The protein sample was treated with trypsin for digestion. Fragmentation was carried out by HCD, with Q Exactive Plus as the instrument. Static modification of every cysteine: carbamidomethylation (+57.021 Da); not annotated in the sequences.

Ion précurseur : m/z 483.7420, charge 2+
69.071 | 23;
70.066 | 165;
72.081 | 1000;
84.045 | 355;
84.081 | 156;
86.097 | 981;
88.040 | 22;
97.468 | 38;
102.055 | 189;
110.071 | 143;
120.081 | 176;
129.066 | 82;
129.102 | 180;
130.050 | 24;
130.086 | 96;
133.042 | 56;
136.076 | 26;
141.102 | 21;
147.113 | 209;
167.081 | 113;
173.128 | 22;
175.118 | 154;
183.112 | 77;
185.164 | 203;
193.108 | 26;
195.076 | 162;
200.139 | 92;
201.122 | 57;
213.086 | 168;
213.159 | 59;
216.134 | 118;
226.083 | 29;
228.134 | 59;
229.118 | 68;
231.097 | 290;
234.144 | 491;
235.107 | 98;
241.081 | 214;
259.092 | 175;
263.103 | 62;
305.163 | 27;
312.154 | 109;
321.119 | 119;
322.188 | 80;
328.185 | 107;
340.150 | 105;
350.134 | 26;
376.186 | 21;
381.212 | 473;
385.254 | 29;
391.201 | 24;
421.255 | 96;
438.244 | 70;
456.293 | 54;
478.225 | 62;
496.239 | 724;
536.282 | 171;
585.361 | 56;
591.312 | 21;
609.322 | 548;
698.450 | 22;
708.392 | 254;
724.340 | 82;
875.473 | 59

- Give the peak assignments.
  y1 +K (147.113), y2 +S (234.144), y3 +F (381.212), y4 +D (496.239), y5 +I (609.322), y5²⁺ (305.163), y6 +V (708.392), b2 +EE (259.092), y1-H2O (129.102), y1-NH3 (130.086), y2-H2O (216.134), y4-H2O (478.225), y5-H2O (591.312), b2-H2O (241.081), b3-H2O (340.150), a1 (102.055), a2 (231.097), internal-VI-CO (185.164), internal-EV-CO (201.122), internal-VI (213.159), internal-EV (229.118), internal-FS (235.107), internal-DF (263.103), internal-VID (328.185), internal-DFS (350.134), internal-IDF (376.186), imm(V) (72.081), imm(E-H2O) (84.045), imm(K-NH3) (84.081), imm(L/I) (86.097), imm(D) (88.040), imm(F) (120.081)

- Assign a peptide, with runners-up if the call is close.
  1) EEVIDFSK | 99%

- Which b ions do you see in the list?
  b2.